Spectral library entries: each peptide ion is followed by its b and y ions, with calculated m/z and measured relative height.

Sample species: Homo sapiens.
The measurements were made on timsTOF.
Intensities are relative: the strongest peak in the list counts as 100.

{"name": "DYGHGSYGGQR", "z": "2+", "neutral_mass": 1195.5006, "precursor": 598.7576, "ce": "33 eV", "productMz": [724.337, 918.418, 580.284, 417.220, 667.316, 473.178, 530.199, 861.396, 617.231, 360.199, 1022.396, 837.316, 279.098, 894.338, 1081.481, 780.295], "y": [100, 31, 28, 23, 22, 16, 16, 15, 15, 10, 9, 7, 6, 5, 3, 1], "assignment": ["y7", "y9", "y5", "y4", "y6", "b4", "b5", "y8", "b6", "y3", "b10", "b8", "b2", "b9", "y10", "b7"]}

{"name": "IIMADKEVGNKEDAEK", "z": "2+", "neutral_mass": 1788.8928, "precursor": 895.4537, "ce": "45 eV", "productMz": [900.486, 1118.532, 801.417, 358.216, 591.262, 890.421, 672.375, 1199.645, 1246.627, 957.507, 719.357, 989.490, 833.400], "y": [100, 92, 64, 63, 63, 49, 36, 31, 28, 22, 21, 19, 9], "assignment": ["b8", "y10", "b7", "b3", "y5", "y8", "b6", "b11", "y11", "b9", "y6", "y9", "y7"]}

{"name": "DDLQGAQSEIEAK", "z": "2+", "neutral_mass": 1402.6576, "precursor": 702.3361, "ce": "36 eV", "productMz": [932.468, 344.145, 1060.527, 460.277, 875.447, 218.150, 804.410, 589.319, 676.351, 529.225, 600.262, 1288.638, 472.204], "y": [100, 94, 64, 55, 53, 49, 49, 46, 46, 39, 39, 36, 25], "assignment": ["y9", "b3", "y10", "y4", "y8", "y2", "y7", "y5", "y6", "b5", "b6", "y12", "b4"]}

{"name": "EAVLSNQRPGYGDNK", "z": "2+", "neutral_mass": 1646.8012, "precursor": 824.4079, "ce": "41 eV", "productMz": [898.474, 300.155, 596.267, 750.342, 1148.544, 261.156, 1235.576, 433.204, 653.289, 1034.501, 1348.660, 906.443], "y": [100, 85, 62, 62, 58, 57, 55, 33, 32, 21, 11, 10], "assignment": ["b8", "b3", "y5", "y7", "y10", "y2", "y11", "y4", "y6", "y9", "y12", "y8"]}

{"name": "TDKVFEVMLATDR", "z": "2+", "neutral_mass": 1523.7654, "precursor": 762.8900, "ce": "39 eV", "productMz": [444.245, 1081.535, 706.355, 290.146, 462.231, 345.177, 805.424, 720.356, 950.465, 391.194, 575.315, 819.425, 1063.549, 934.466, 591.314, 1308.698, 1180.603], "y": [100, 82, 61, 56, 50, 42, 34, 28, 25, 24, 16, 15, 14, 14, 13, 12, 11], "assignment": ["b4", "y9", "y6", "y2", "y4", "b3", "y7", "b6", "b8", "y3", "y5", "b7", "b9", "y8", "b5", "y11", "y10"]}

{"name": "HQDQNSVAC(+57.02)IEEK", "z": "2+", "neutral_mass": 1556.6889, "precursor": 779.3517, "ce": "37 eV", "productMz": [710.285, 935.450, 678.313, 405.198, 381.152, 509.210, 749.350, 809.354, 276.155, 1420.637, 1040.421, 518.282, 880.391], "y": [100, 72, 67, 64, 57, 57, 51, 42, 39, 37, 35, 32, 11], "assignment": ["b6", "y8", "y5", "y3", "b3", "b4", "y6", "b7", "y2", "y12", "b9", "y4", "b8"]}

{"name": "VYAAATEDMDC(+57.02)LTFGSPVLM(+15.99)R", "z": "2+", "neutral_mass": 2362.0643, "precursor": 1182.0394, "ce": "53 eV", "productMz": [476.250, 435.238, 775.413, 706.341, 718.392, 1023.529, 922.482], "y": [100, 74, 73, 71, 57, 41, 37], "assignment": ["b5", "y3", "y7", "b7", "y6", "y9", "y8"]}

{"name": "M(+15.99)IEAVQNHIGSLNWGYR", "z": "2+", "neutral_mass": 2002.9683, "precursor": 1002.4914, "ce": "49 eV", "productMz": [688.333, 1109.541, 581.283, 560.275, 1065.548, 461.206, 808.410, 395.204, 952.464, 261.127, 390.169, 939.435, 695.326], "y": [100, 85, 83, 71, 70, 67, 67, 66, 63, 60, 45, 29, 11], "assignment": ["b6", "b10", "y4", "b5", "y9", "b4", "y6", "y3", "y8", "b2", "b3", "b8", "y5"]}

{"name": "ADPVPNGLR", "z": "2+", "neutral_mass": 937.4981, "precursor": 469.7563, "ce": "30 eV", "productMz": [655.389, 284.124, 480.245, 288.203, 459.267, 594.288, 764.394, 867.468], "y": [100, 28, 28, 20, 20, 14, 9, 8], "assignment": ["y6", "b3", "b5", "y2", "y4", "b6", "b8", "y8"]}

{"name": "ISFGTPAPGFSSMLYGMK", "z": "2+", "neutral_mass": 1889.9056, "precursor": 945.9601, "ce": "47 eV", "productMz": [278.153, 335.175, 506.261, 405.213, 742.363, 1385.659, 1217.569, 674.351, 498.238, 771.404, 611.322, 829.395, 1063.495, 916.427, 1543.728], "y": [100, 49, 43, 32, 31, 31, 30, 27, 26, 25, 24, 24, 17, 12, 8], "assignment": ["y2", "y3", "b5", "b4", "y6", "y13", "y11", "b7", "y4", "b8", "y5", "y7", "y9", "y8", "y15"]}